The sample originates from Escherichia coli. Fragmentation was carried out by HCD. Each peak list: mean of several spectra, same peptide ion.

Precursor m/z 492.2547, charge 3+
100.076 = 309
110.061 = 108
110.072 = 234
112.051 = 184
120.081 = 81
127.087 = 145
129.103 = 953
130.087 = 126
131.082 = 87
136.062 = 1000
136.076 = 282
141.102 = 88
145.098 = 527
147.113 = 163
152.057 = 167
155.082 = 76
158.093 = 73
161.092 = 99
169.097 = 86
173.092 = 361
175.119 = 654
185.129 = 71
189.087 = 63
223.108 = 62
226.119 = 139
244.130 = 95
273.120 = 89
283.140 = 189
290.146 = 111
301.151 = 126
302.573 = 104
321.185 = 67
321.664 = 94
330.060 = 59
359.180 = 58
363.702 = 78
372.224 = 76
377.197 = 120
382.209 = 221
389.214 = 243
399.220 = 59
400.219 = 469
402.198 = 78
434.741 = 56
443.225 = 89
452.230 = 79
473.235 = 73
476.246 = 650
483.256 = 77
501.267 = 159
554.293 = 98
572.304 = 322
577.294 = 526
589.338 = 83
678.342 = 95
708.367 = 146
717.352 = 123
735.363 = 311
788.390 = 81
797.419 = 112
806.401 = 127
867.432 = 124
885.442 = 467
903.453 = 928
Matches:
* ATGDKVPAGTTSVDR, 99%
PTMs: none
Formula: C60H103N19O24
Intensity explained: 57%
Residues whose order the peaks leave open: A1-T2, G3-K5
Explained peaks:
y(1) 175.119
y(2) 290.146
y(3) 389.214
y(4) 476.246
y(5) 577.294
y(6) 678.342
y(7) 735.363
y(8) 806.401
y(9) 903.453
y(9) 2+ 452.230
b(2) 173.092
b(5) 473.235
b(6) 572.304
b(9) 797.419
y(1)-NH3 158.093
y(2)-NH3 273.120
y(7)-H2O 717.352
y(7)-H2O 2+ 359.180
y(8)-H2O 788.390
y(9)-H2O 885.442
y(9)-H2O 2+ 443.225
b(2)-H2O 155.082
b(6)-H2O 554.293
a(2) 145.098
int. PA-CO 141.102
int. TS-CO 161.092
int. PA 169.097
int. TS 189.087
int. PAG 226.119
int. DK 244.130
int. GDK 301.151
int. GDKV 400.219
int. TGDK 402.198